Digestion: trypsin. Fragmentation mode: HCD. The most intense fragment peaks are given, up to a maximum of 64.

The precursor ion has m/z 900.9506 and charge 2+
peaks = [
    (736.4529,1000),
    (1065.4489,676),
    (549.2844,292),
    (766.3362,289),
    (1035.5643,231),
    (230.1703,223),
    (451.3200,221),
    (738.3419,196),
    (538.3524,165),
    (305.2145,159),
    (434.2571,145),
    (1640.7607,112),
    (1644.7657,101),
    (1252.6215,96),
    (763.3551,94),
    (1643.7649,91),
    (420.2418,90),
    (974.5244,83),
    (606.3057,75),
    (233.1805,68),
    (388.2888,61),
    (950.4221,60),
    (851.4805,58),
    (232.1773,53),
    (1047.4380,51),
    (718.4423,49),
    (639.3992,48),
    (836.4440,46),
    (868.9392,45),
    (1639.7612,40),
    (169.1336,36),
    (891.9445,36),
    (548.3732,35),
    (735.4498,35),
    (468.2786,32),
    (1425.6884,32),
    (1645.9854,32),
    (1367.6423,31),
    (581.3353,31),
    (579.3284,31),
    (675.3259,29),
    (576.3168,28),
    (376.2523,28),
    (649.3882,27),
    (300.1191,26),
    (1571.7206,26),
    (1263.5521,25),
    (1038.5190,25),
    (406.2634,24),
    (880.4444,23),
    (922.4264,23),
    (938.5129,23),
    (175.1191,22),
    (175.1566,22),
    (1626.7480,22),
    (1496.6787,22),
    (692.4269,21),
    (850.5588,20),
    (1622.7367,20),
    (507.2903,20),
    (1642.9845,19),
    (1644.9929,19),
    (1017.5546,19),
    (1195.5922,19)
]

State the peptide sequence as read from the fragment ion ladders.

Charge 2+ and m/z 900.9506 put the neutral mass of the precursor at 1799.887 Da.

From a start of water plus a proton (19.018), the y ions read from the C-terminal end:
y1 451.3200: +432.3022 = K(+304.21)
y2 538.3524: +87.0324 = S
y3 639.3992: +101.0468 = T
y4 736.4529: +97.0537 = P
y5 851.4805: +115.0276 = D
y6 938.5129: +87.0324 = S
y7 1035.5643: +97.0514 = P
y8 1195.5922: +160.0279 = C(+57.02)
y9 1252.6215: +57.0293 = G
y10 1367.6423: +115.0208 = D
Remainder from the last y ion to MH+: 433.25 = E with the terminal +304.21

b ladder, starting at 1.007 for a proton, read from the N-terminus:
b1 434.2571: +433.2498 = E with the terminal +304.21
b2 549.2844: +115.0273 = D
b3 606.3057: +57.0213 = G
b4 766.3362: +160.0305 = C(+57.02)
b6 950.4221: +184.0859 = a mass that would fit P + S
b7 1065.4489: +115.0268 = D
b9 1263.5521: +198.1032 = a mass that would fit P + T
Subtracting water and the last b ion from MH+: 519.33 = a mass that would fit K(+304.21) + S

The spectrum is assigned to [TMTpro]-EDGC[Carbamidomethyl]PSDPTSK[TMTpro], calculated mass 1799.886 Da.

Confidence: almost certain, 99%
Peak identities:
300.1191 int(PSD)
305.2145 intact tag
406.2634 a(1)
434.2571 b(1)
451.3200 y(1)
538.3524 y(2)
549.2844 b(2)
606.3057 b(3)
639.3992 y(3)
675.3259 y(10)-H2O(2+)
718.4423 y(4)-H2O
736.4529 y(4)
738.3419 a(4)
766.3362 b(4)
851.4805 y(5)
891.9445 precursor-H2O(2+)
922.4264 a(6)
938.5129 y(6)
950.4221 b(6)
1017.5546 y(7)-H2O
1035.5643 y(7)
1047.4380 b(7)-H2O
1065.4489 b(7)
1195.5922 y(8)
1252.6215 y(9)
1263.5521 b(9)
1367.6423 y(10)